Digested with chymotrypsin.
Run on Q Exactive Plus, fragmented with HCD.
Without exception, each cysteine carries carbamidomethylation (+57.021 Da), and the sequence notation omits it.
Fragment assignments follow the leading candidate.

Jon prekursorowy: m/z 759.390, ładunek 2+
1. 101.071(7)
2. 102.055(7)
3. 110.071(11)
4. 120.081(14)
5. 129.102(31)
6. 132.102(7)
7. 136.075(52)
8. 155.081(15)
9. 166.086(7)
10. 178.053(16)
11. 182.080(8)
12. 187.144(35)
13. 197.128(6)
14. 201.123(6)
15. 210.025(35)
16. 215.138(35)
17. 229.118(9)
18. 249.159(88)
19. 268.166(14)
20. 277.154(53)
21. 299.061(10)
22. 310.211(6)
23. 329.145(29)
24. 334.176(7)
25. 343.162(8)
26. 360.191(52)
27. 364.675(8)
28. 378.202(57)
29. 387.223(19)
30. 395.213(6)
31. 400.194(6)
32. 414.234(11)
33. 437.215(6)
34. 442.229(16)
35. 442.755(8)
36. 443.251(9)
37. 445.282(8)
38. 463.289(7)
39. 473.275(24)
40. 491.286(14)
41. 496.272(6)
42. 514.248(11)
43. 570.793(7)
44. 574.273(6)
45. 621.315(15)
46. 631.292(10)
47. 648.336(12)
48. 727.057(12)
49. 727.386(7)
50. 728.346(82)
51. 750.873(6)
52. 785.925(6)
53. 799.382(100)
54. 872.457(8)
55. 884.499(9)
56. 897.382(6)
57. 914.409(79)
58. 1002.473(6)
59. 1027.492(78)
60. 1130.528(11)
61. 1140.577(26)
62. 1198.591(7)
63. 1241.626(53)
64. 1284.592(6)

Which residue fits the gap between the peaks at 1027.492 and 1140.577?
A gap of 113.085 fits leucine or isoleucine (L/I), residue mass 113.084.

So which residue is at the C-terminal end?
Phenylalanine (F)

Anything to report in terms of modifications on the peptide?
Negative.

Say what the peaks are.
y1 166.086
y3 437.215
y4 574.273
y5 631.292
y6 728.346
y6++ 364.675
y7 799.382
y7++ 400.194
y8 914.409
y9 1027.492
y9++ 514.248
y10 1140.577
y10++ 570.793
y11 1241.626
y11++ 621.315
b2 277.154
b3 378.202
b4 491.286
y8-NH3 897.382
b3-H2O 360.191
b4-H2O 473.275
a2 249.159
a4 463.289
parent-NH3++ 750.873
int PG 155.081
int IT-CO 187.144
int IT-H2O 197.128
int ID-CO 201.123
int IT 215.138
int ID 229.118
int TIID 443.251
imm(H) 110.071
imm(F) 120.081
imm(Y) 136.075

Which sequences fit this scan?
YITIIDAPGHRDF - almost certain, 99%

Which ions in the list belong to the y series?
y1, y3, y4, y5, y6, y7, y8, y9, y10 and y11.